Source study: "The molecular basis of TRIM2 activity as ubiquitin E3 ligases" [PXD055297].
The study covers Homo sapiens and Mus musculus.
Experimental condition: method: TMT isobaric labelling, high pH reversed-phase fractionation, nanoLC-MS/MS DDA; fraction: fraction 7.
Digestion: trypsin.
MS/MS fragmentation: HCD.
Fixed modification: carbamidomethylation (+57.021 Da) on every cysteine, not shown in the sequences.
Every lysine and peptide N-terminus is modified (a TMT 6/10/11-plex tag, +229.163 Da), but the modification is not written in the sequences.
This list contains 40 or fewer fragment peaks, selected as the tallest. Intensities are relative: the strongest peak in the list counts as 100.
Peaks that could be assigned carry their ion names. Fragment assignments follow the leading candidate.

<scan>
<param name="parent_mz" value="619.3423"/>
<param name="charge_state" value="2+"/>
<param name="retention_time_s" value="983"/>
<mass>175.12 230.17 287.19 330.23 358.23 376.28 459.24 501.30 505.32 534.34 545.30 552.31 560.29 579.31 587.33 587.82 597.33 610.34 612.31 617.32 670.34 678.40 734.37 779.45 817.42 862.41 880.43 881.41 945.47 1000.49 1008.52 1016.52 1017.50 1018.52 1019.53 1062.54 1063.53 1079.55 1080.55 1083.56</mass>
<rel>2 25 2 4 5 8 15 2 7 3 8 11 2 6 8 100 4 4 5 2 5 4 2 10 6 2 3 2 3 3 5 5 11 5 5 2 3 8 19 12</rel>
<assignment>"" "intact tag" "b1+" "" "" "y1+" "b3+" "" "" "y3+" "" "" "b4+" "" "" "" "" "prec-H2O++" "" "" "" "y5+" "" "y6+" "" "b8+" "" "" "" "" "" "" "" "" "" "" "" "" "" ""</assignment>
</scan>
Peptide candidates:
  GGDTGSGTK: 99%
Modified residues: only the fixed ones; Calculated mass: 1236.6716 Da; Mass error: -1.2 ppm; Bonds covered: 5 of 8; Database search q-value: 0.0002; From protein: RNA 2'-O-methyltransferase FBLL1 (Fbll1, Q80WS3); Location: 21-29; Taxon: Mus musculus; Observed mass: 1236.670 Da; Order taken from the database: G2-D3, G5-S6, G7-T8